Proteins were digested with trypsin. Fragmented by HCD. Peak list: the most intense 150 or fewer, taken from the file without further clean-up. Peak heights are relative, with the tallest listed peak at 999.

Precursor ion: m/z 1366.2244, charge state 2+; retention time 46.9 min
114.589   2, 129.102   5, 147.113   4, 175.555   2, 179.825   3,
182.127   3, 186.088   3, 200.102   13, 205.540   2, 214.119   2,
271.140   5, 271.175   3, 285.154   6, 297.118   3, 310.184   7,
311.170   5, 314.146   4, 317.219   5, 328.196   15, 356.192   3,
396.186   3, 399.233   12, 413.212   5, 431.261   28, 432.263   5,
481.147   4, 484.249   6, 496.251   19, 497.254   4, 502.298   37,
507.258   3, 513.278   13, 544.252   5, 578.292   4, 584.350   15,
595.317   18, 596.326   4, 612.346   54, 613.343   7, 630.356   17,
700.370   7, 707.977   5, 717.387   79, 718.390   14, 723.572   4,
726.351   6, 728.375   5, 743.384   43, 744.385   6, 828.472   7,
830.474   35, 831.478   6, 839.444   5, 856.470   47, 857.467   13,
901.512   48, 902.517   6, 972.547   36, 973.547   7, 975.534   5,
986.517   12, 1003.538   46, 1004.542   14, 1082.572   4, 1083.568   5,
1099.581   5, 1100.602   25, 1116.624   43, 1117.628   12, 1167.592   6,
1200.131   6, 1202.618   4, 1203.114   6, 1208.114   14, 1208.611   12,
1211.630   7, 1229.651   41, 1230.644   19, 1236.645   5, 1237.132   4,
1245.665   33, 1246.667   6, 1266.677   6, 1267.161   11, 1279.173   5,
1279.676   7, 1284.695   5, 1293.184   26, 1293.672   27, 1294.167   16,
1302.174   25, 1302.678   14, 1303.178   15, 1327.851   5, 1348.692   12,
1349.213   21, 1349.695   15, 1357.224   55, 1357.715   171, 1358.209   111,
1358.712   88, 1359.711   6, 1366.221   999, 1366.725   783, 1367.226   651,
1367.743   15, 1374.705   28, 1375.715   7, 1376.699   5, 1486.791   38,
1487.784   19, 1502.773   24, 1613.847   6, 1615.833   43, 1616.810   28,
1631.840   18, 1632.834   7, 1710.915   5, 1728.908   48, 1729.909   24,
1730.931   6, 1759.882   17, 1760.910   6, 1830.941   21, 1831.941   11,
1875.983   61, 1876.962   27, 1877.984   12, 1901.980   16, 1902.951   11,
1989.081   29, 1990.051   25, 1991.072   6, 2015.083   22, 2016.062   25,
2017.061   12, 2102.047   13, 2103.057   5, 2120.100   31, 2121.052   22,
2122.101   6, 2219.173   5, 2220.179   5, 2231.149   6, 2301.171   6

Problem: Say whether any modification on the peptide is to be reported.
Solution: No, none to report.

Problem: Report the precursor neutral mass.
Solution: Evaluating 2 × (m/z − 1.00728) gives 2730.434 Da.

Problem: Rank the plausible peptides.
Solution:
  KAQANVMLFLEEKEQAALSQANGIK [0.99]

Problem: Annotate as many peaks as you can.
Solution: 129.102 is y1-H2O | 147.113 is y1 | 182.127 is b2-H2O | 186.088 is internal AN | 200.102 is internal AQ | 214.119 is internal NV | 271.140 is internal AQA | 285.154 is internal ANV | 310.184 is b3-H2O | 311.170 is b3-NH3 | 314.146 is internal QAN | 317.219 is y3 | 328.196 is b3 | 356.192 is internal ANGI | 399.233 is b4 | 413.212 is internal QANV | 431.261 is y4 | 432.263 is y4 isotope | 496.251 is b5-NH3 | 497.254 is b5-NH3 isotope | 502.298 is y5 | 513.278 is b5 | 584.350 is a6 | 595.317 is b6-NH3 | 612.346 is b6 | 630.356 is y6 | 700.370 is y7-NH3 | 717.387 is y7 | 718.390 is y7 isotope | 726.351 is b7-NH3 | 743.384 is b7 | 744.385 is b7 isotope | 828.472 is a8 | 830.474 is y8 | 831.478 is y8 isotope | 839.444 is b8-NH3 | 856.470 is b8 | 857.467 is b8 isotope | 901.512 is y9 | 902.517 is y9 isotope | 972.547 is y10 | 973.547 is y10 isotope | 986.517 is b9-NH3 | 1003.538 is b9 | 1004.542 is b9 isotope | 1083.568 is y11-NH3 | 1099.581 is b10-NH3 | 1100.602 is y11 | 1116.624 is b10 | 1117.628 is b10 isotope | 1202.618 is y22++ | 1203.114 is y22++ isotope | 1208.114 is b22++ | 1208.611 is b22++ isotope | 1211.630 is y12-H2O | 1229.651 is y12 | 1230.644 is y12 isotope | 1236.645 is b23++ | 1245.665 is b11 | 1246.667 is b11 isotope | 1266.677 is y23++ | 1293.184 is b24++ | 1302.174 is y24++ | 1302.678 is y24++ isotope | 1303.178 is y24++ 2nd isotope | 1357.224 is prec-H2O++ | 1357.715 is prec-NH3++ | 1358.209 is prec-NH3++ isotope | 1358.712 is prec-NH3++ 2nd isotope | 1366.221 is prec++ | 1366.725 is prec++ isotope | 1367.226 is prec++ 2nd isotope | 1374.705 is b12 | 1375.715 is b12 isotope | 1486.791 is y14 | 1487.784 is y14 isotope | 1613.847 is b14-H2O | 1615.833 is y15 | 1631.840 is b14 | 1632.834 is b14 isotope | 1710.915 is y16-H2O | 1728.908 is y16 | 1729.909 is y16 isotope | 1759.882 is b15 | 1830.941 is b16 | 1831.941 is b16 isotope | 1875.983 is y17 | 1901.980 is b17 | 1989.081 is y18 | 2015.083 is b18 | 2120.100 is y19 | 2219.173 is y20 | 2220.179 is y20 isotope | 2301.171 is b21

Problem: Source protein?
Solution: Tripartite motif-containing protein 16-like protein (TRIM16L, Q309B1), residues 12 to 36 (other genes whose proteins hold it: 1).

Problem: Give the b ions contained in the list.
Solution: b3, b4, b5, b6, b7, b8, b9, b10, b11, b12, b14, b15, b16, b17, b18, b21, b22, b23 and b24.